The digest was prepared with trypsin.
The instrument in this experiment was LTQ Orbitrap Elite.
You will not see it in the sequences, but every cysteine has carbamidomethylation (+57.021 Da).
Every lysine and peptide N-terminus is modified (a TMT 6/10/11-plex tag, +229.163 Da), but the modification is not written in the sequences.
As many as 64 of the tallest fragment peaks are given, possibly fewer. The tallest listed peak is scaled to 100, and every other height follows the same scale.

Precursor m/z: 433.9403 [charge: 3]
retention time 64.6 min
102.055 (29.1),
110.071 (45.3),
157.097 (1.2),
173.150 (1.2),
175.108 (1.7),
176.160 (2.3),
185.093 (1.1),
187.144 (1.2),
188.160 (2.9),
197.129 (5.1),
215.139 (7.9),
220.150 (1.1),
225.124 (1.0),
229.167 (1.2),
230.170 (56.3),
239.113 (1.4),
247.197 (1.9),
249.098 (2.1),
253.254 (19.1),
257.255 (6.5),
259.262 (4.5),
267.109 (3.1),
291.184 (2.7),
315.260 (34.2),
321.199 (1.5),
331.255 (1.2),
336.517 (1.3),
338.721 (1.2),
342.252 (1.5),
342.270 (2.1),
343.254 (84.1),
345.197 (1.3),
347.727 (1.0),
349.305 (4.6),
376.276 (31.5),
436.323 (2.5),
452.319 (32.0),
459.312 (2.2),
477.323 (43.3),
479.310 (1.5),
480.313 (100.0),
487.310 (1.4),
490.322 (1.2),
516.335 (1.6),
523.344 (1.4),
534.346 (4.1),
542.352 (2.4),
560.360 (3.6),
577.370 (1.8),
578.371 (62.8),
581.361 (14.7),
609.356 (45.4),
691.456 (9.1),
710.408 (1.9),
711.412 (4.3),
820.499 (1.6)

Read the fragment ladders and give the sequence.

With a charge of 3+, the precursor at m/z 433.9403 amounts to 1298.799 Da as a neutral molecule.

y ladder from the C-terminus, baseline water + proton = 19.018:
y1 376.276: +357.258 = K(+229.16)
y2 477.323: +101.047 = T
y3 578.371: +101.048 = T
y4 691.456: +113.085 = L/I
y5 820.499: +129.043 = E
Going from the last y ion to the whole peptide (MH+): 479.31 = possibly H + L/I, after taking off the terminal +229.16 (order not shown)

b fragments, read from the N-terminus, starting with one proton (1.007):
b1 343.254: +342.247 = L/I with the terminal +229.16
b2 480.313: +137.059 = H
b3 609.356: +129.043 = E

Match = IHEITTK, mass (calc.) = 1298.796 Da. Telling L from I takes more than these masses.

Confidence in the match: 99%
Explained peaks: 480.31 -> b2, 343.25 -> b1, 578.37 -> y3, 230.17 -> tag ion, 609.36 -> b3, 110.07 -> imm. H, 477.32 -> y2, 315.26 -> a1, 452.32 -> a2, 376.28 -> y1, 102.06 -> imm. E, 581.36 -> a3, 691.46 -> y4, 215.14 -> int. IT, 197.13 -> int. IT-H2O, 560.36 -> y3-H2O, 267.11 -> int. HE, 459.31 -> y2-H2O, 249.10 -> int. HE-H2O, 820.50 -> y5, 239.11 -> int. HE-CO, 187.14 -> int. IT-CO